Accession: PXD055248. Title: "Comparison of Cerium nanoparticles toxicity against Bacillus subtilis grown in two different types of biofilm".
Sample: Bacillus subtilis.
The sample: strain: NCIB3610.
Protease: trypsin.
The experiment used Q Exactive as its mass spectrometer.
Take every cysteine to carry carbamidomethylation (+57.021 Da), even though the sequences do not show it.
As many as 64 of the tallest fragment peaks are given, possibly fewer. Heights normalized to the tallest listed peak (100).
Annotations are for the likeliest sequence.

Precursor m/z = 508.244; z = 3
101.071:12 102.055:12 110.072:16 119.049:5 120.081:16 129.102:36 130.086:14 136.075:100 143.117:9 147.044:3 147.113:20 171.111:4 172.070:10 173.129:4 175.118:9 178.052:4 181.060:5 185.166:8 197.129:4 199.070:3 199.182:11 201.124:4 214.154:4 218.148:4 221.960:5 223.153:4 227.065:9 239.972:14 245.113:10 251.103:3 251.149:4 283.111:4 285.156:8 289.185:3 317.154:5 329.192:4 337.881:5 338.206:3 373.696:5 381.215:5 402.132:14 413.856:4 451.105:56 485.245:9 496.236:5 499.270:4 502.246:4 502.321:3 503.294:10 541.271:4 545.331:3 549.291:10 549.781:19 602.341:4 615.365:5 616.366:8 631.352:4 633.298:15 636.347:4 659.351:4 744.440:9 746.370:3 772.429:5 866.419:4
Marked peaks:
147.113,y1+
218.148,y2+
381.215,y3+
496.236,y4+
633.298,y5+
317.154,y5++
746.370,y6+
373.696,y6++
129.102,y1-H2O+
130.086,y1-NH3+
201.124,y2-NH3+
549.291,y9-H2O++
549.781,y9-NH3++
227.065,b2-H2O+
102.055,a1+
502.246,p-H2O+++
223.153,internal IH-CO
251.149,internal IH
101.071,imm(Q)
110.072,imm(H)
136.075,imm(Y)
Sequence: EDYQQIIHDYAK (firm, 99%)
PTMs: none; Chemical formula: C68H99N17O23; Theoretical neutral mass: 1521.7100 Da; Backbone bonds with an ion: 6 of 11; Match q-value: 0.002; From protein: Uncharacterized protein YjzH (yjzH, C0H3Z2); Position in protein: 20-31; Stretches of unproven order: E1-I6